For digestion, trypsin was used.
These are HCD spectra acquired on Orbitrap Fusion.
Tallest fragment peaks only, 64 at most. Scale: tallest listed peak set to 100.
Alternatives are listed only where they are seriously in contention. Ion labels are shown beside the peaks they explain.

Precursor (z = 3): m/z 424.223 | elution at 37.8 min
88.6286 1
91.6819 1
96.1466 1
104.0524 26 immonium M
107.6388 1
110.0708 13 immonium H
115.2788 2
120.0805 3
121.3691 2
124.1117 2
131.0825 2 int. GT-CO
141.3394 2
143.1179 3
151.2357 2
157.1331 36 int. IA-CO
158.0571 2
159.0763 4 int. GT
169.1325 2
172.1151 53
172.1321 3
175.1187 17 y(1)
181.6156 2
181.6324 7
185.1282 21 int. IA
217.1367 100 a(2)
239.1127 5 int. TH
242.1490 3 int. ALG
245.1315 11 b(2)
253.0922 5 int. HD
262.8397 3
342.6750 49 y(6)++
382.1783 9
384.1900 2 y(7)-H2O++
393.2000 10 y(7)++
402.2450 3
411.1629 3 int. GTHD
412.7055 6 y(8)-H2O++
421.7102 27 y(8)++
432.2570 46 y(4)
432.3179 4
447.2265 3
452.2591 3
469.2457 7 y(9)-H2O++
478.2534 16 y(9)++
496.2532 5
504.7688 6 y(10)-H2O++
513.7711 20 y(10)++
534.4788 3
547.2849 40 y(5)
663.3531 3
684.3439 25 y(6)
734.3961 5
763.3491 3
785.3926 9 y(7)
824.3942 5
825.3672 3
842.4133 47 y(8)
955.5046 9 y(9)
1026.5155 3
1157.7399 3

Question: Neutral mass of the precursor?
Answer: The calculation (m/z − 1.00728) × 3 returns 1269.647 Da.

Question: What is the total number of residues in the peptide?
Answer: 12 residues.

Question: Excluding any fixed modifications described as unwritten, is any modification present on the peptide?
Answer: None.

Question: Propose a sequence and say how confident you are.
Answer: MIALGTHDGTVR (confidence 99%)

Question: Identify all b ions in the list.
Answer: b2.